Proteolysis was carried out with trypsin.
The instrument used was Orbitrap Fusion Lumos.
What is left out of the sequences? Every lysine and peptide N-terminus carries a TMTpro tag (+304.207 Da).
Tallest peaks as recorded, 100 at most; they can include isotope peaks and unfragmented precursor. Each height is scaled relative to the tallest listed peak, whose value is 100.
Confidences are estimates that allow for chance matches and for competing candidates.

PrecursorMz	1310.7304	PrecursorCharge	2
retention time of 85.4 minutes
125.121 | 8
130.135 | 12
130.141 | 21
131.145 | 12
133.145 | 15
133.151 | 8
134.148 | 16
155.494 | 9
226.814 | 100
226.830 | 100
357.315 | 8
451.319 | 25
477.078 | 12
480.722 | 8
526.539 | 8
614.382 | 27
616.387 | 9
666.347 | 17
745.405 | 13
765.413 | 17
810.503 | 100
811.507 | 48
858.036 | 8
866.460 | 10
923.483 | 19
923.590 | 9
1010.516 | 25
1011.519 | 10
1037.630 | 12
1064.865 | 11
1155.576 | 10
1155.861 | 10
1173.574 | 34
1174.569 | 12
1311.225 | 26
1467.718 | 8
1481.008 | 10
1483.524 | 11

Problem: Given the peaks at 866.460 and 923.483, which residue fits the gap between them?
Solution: Taking the difference yields 57.023, in agreement with glycine (G), residue mass 57.021.

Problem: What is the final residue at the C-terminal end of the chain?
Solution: That is lysine (K).

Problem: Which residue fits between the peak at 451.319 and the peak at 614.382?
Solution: The residue mass of tyrosine (Y) is 163.063, which matches the gap of 163.063.

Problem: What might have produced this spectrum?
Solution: METVTGSYPLTVNIPVYK (confident, 99%)

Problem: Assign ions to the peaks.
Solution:
y4+ 810.503
y4+ isotope 811.507
b8+ 1173.574
y2+ 614.382
b7+ 1010.516
y1+ 451.319
reporter 130.141
b6+ 923.483
b4+ 765.413
b3+ 666.347
reporter 134.148
reporter 133.145
y6+ 1037.630
reporter 130.135
b8+ isotope 1174.569
reporter 131.145
b8-H2O+ 1155.576
b7+ isotope 1011.519
b5+ 866.460
y5+ 923.590
reporter 133.151